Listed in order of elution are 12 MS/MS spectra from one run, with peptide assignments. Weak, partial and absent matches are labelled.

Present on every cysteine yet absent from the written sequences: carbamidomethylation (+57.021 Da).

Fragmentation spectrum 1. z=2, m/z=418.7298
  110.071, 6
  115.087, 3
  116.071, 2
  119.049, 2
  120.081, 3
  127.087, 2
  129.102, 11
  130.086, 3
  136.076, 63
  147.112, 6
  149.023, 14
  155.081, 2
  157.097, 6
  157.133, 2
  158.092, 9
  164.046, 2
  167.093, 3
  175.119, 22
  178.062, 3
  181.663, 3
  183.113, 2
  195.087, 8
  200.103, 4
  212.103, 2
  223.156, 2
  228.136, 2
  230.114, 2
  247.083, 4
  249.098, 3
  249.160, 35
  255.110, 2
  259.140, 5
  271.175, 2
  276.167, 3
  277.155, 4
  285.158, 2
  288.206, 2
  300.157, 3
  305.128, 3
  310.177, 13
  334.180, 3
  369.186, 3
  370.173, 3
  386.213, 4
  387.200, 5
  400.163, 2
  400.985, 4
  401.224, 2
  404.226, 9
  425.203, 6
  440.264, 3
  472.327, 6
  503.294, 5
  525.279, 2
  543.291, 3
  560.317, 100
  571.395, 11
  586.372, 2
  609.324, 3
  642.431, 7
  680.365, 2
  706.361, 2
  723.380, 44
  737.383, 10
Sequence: VGAAIDYK
Conf.: 80%
Other contenders: something unlisted - 20%
Precursor neutral mass: 835.445 Da
Annotated peaks: a2 (129.102), y1-NH3 (130.086), imm. Y (136.076), y1 (147.112), b2 (157.097), internal-GAA (200.103), b3 (228.136), internal-AID (300.157), y2 (310.177), y3 (425.203), y5 (609.324), y6 (680.365), y7 (737.383)

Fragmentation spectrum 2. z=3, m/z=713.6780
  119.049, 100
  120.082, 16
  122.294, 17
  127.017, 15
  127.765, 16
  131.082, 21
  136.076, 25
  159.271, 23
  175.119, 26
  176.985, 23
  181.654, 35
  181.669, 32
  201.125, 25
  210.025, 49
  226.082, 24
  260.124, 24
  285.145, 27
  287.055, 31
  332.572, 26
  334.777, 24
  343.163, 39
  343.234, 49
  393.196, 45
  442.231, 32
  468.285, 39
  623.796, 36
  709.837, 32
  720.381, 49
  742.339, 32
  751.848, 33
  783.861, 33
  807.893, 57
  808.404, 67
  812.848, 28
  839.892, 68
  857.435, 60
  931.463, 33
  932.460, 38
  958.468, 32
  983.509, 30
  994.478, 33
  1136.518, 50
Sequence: TGTTVLM(ox)ATHDHHIVDSMR via the M+1 peak
Conf.: 90%
Theoretical neutral mass: 2137.0045 Da | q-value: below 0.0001 | Organism: Mycobacterium tuberculosis | Precursor neutral mass: 2138.012 Da (M+1 peak)
Annotated peaks: a2 (131.082), y1 (175.119), b3 (260.124), b4-H2O (343.163), y3 (393.196), b5-H2O (442.231), y10(2+) (623.796), b13(2+) (709.837), y6 (720.381), y14-CH4SO(2+) (807.893), y14(2+) (839.892), y7 (857.435), y8 (994.478)

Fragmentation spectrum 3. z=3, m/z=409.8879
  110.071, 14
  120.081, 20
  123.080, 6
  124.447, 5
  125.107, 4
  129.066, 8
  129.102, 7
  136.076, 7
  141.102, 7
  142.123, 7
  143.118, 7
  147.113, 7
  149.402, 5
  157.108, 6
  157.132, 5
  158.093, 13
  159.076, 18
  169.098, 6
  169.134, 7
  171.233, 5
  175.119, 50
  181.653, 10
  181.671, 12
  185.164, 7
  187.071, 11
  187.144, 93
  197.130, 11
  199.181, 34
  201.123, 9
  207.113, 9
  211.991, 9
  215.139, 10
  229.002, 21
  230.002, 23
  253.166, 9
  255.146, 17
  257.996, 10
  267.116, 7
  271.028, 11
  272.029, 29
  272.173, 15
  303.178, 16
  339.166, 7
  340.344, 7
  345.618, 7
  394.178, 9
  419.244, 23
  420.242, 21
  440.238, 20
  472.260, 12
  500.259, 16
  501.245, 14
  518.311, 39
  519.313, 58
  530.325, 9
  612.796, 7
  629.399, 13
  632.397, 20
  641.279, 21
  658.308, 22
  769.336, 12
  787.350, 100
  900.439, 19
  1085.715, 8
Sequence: LLTIEW(diox)HQR
Conf.: 90%
Theoretical neutral mass: 1226.6408 Da | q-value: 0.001 | Organism: Mycobacterium tuberculosis | Precursor neutral mass: 1226.642 Da
Annotated peaks: imm. H (110.071), y1-H2O (157.108), y1-NH3 (158.093), y1 (175.119), a2 (199.181), y2 (303.178), y5(2+) (394.178), y3 (440.238), y7(2+) (501.245), y4-NH3 (641.279), y4 (658.308), y5-H2O (769.336), y5 (787.350), y6 (900.439)

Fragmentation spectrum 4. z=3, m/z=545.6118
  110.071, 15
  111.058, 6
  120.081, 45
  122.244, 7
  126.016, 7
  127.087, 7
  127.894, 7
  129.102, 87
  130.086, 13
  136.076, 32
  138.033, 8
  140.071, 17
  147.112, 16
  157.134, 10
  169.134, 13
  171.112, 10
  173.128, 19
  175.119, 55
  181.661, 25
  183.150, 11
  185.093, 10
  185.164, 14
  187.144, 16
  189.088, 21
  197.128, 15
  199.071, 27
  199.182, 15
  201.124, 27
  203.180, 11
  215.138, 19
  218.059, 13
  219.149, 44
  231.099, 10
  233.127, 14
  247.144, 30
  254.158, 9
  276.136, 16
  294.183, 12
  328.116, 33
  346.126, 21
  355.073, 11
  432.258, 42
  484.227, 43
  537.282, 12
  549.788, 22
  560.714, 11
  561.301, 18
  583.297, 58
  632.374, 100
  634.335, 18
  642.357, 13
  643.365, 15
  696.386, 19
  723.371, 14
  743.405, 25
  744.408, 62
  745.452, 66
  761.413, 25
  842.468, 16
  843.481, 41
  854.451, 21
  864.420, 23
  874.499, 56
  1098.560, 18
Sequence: M(ox)KPYPFSAIVGHDR via the M+1 peak
Conf.: 99%
Theoretical neutral mass: 1632.8082 Da | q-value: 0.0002 | Organism: Mycobacterium tuberculosis | Precursor neutral mass: 1633.814 Da (M+1 peak)
Annotated peaks: imm. H (110.071), imm. F (120.081), imm. Y (136.076), y1 (175.119), b2 (276.136), y4 (484.227), y10(2+) (549.788), y5 (583.297), y6 (696.386), y8 (854.451), y10 (1098.560)

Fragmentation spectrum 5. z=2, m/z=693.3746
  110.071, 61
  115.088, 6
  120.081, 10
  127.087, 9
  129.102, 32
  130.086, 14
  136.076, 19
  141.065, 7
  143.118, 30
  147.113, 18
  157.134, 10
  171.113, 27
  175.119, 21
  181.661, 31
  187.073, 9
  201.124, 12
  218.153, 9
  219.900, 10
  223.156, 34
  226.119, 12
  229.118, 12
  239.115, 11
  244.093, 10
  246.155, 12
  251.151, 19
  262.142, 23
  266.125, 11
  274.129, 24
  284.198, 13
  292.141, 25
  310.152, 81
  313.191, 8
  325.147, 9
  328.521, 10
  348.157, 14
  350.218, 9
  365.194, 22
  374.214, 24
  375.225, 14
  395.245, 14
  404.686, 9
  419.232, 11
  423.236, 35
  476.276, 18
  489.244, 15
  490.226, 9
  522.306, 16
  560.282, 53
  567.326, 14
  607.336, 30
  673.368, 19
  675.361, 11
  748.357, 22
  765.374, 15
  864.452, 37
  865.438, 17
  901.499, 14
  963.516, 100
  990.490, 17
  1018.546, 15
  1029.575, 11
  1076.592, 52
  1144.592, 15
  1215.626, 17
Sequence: ATHIVVW(diox)ATLDK
Conf.: 85%
Other contenders: something unlisted - 15%
Theoretical neutral mass: 1384.7351 Da | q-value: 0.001 | Organism: Mycobacterium tuberculosis | Precursor neutral mass: 1384.735 Da
Annotated peaks: imm. H (110.071), y1-H2O (129.102), y1-NH3 (130.086), y1 (147.113), internal-LD-CO (201.124), internal-HI-CO (223.156), internal-LD (229.118), internal-TH (239.115), internal-HI (251.151), y2 (262.142), b3-H2O (292.141), b3 (310.152), internal-HIV (350.218), y3 (375.225), a4 (395.245), b4 (423.236), y4 (476.276), b5 (522.306), y10(2+) (607.336), y6-NH3 (748.357), y6 (765.374), y7 (864.452), y8 (963.516), y9 (1076.592)

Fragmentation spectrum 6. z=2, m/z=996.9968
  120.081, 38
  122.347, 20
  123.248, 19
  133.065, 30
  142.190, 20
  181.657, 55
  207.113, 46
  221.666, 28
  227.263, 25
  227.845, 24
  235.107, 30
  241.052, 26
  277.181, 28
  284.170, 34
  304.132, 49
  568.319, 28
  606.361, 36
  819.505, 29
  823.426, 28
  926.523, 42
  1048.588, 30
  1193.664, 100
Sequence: FSSFNDTPVASASIGQVHK via the M+1 peak
Conf.: 90%
Theoretical neutral mass: 1990.9749 Da | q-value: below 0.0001 | Organism: Mycobacterium tuberculosis | Precursor neutral mass: 1991.979 Da (M+1 peak)
Annotated peaks: imm. F (120.081), a2 (207.113), b2 (235.107), y2 (284.170), b3-H2O (304.132), y5 (568.319), y12 (1193.664)

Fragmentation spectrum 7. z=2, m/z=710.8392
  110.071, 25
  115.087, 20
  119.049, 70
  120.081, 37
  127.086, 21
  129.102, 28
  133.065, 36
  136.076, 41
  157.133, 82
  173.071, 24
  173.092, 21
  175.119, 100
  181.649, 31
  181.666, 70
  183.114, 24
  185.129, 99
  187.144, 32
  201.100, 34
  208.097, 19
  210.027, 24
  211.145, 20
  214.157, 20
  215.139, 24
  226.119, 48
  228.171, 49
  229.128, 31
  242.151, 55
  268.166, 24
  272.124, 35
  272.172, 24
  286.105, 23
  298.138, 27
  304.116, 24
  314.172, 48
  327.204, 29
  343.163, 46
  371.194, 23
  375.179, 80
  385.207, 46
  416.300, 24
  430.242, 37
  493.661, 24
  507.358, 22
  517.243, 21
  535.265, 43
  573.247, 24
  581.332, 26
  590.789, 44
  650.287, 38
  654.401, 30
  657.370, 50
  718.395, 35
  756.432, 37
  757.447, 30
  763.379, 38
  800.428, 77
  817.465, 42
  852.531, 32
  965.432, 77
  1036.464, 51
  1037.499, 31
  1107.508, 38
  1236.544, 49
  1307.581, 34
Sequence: IAEAASDIDAAW(diox)R
Conf.: 85%
Other contenders: something unlisted - 15%
Theoretical neutral mass: 1419.6630 Da | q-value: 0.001 | Organism: Mycobacterium tuberculosis | Precursor neutral mass: 1419.664 Da
Annotated peaks: a2 (157.133), y1 (175.119), b2 (185.129), internal-AEA (272.124), b3 (314.172), internal-AEAA (343.163), internal-IDAA (371.194), y2-H2O (375.179), b4 (385.207), y4 (535.265), y5 (650.287), y6 (763.379), y8 (965.432), y9 (1036.464), y10 (1107.508), y11 (1236.544), y12 (1307.581)

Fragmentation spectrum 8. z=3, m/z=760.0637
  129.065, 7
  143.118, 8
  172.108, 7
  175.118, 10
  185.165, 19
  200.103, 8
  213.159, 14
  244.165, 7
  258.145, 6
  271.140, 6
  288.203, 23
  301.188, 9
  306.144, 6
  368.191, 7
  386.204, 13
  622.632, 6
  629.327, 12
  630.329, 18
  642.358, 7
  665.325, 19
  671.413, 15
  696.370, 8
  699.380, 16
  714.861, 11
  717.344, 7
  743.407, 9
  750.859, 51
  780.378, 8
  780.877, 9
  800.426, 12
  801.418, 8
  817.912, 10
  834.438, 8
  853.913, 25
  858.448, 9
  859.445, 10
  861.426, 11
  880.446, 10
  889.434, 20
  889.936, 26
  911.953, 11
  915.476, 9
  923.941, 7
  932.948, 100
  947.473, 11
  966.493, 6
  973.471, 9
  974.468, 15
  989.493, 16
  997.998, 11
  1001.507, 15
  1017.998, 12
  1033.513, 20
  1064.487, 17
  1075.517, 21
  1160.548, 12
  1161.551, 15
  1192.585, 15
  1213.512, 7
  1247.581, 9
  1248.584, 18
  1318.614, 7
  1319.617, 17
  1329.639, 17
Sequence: IVATATSGADPVIM(ox)LTGPTPATR and a sodium ion in place of a proton (+21.982 Da), position not fixed by the fragments
Conf.: 40%
Other contenders: something unlisted - 60%
Precursor neutral mass: 2277.169 Da
Annotated peaks: y1 (175.118), a2 (185.165), b2 (213.159), y6 (642.358), y7 (699.380), y8 (800.426), y16(2+) (817.912), y17(2+) (861.426), y18(2+) (911.953), y19-CH4SO(2+) (915.476), y19(2+) (947.473), y20(2+) (997.998), y21(2+) (1033.513)

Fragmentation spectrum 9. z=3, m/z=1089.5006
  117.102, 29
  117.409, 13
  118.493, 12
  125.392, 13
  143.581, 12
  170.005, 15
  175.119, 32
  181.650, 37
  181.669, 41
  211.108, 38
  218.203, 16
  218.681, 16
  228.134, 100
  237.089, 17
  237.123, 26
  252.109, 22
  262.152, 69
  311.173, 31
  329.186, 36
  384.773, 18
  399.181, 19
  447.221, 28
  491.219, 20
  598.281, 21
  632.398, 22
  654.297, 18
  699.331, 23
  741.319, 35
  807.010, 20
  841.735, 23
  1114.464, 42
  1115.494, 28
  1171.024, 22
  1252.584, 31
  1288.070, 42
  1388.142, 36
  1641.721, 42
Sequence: VQTYTVAYTAQFHN(deam)PLTTDNQMSYNDSR
Conf.: 70%
Other contenders: VQTYTVAYTAQ(deam)FHNPLTTDNQMSYNDSR - 15%; something unlisted - 15%
Organism: Mycobacterium tuberculosis | Precursor neutral mass: 3265.480 Da
Annotated peaks for the first candidate: y1 (175.119), b2-NH3 (211.108), b2 (228.134), y2 (262.152), b3-H2O (311.173), b3 (329.186), y4 (491.219), y5 (654.297), y6 (741.319), y9 (1114.464), y20(2+) (1171.024), y22(2+) (1288.070), y24(2+) (1388.142), y14 (1641.721)

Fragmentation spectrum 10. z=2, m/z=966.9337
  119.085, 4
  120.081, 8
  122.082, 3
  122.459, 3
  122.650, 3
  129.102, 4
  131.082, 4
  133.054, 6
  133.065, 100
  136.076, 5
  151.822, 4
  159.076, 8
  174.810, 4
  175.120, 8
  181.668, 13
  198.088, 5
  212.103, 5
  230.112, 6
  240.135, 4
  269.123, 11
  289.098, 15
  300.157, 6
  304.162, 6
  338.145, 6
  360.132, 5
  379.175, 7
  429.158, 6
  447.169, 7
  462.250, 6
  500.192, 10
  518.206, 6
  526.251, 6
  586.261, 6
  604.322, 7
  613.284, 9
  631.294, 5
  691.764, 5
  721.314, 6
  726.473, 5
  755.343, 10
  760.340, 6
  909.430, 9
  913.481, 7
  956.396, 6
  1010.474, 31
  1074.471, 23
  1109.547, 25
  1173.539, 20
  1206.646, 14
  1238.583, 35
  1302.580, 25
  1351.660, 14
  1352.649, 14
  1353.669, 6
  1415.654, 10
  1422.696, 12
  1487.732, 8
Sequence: SAAGCALEVTW(diox)TQFGM(ox)R
Conf.: 90%
Theoretical neutral mass: 1931.8506 Da | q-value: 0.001 | Organism: Mycobacterium tuberculosis | Precursor neutral mass: 1931.853 Da
Annotated peaks: imm. F (120.081), a2 (131.082), b2 (159.076), y1 (175.120), b3-H2O (212.103), b3 (230.112), b4-H2O (269.123), internal-AGC (289.098), internal-AAGC (360.132), y3 (379.175), b5-H2O (429.158), b5 (447.169), y4-CH4SO (462.250), b6-H2O (500.192), b6 (518.206), y4 (526.251), b7-H2O (613.284), b7 (631.294), y6 (755.343), b8 (760.340), y7-CH4SO (909.430), y7-NH3 (956.396), y8-CH4SO (1010.474), y8 (1074.471), y9-CH4SO (1109.547), y9 (1173.539), y10-CH4SO (1238.583), y10 (1302.580), y11-CH4SO (1351.660), y11 (1415.654)

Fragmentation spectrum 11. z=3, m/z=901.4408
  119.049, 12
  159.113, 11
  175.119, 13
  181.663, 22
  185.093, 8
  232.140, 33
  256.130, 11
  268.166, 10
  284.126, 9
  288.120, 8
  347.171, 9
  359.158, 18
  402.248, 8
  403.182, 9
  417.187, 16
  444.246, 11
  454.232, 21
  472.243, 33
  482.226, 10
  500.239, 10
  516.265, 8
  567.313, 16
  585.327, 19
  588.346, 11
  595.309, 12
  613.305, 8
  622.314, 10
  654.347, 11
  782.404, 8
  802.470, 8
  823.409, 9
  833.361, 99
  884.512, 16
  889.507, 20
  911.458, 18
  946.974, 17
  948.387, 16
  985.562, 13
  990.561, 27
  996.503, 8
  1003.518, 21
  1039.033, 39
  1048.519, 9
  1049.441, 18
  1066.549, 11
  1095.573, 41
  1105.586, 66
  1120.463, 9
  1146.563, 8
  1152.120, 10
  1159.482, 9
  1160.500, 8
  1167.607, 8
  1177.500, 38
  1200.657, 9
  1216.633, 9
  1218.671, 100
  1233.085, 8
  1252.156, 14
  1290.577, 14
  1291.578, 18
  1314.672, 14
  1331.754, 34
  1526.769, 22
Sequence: SVETTLQGLTDPAVLGATDPACSAN(deam)GR
Conf.: 90%
Theoretical neutral mass: 2701.2865 Da | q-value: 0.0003 | Organism: Mycobacterium tuberculosis | Precursor neutral mass: 2701.301 Da
Annotated peaks: a2 (159.113), y1 (175.119), y2 (232.140), internal-PAV (268.166), internal-DPA (284.126), internal-ATD (288.120), y3 (347.171), y8(2+) (417.187), internal-TTLQ (444.246), b5-H2O (500.239), y8 (833.361), y9 (948.387), y10 (1049.441), y11 (1120.463), y12-H2O (1159.482), y12 (1177.500), y13 (1290.577), y13+i (1291.578)

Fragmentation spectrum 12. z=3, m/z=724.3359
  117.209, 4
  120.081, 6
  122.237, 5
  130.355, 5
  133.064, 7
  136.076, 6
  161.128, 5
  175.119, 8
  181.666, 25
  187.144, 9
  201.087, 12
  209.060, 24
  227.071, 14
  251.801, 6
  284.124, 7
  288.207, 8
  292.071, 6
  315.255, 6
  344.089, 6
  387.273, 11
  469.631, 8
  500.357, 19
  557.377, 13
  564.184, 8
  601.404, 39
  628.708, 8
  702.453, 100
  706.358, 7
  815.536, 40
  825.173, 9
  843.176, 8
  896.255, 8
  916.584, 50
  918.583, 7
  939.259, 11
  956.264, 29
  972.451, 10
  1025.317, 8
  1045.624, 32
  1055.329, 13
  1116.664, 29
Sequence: GCDPESGSLVAETLTTLVLR with an iron(III) ion in place of three protons (+52.911 Da); the site is not settled
Conf.: 90%
Organism: Mycobacterium tuberculosis | Precursor neutral mass: 2169.986 Da
Annotated peaks: y1 (175.119), internal-AE (201.087), y3 (387.273), y4 (500.357), y5 (601.404), y6 (702.453), y7 (815.536), b8-H2O (825.173), b8 (843.176), y8 (916.584), b9 (956.264), y9 (1045.624), b10 (1055.329), y10 (1116.664)

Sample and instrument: The sample under study is from Mycobacterium tuberculosis H37Rv. The peptides result from digestion with trypsin. Spectra from Orbitrap Eclipse.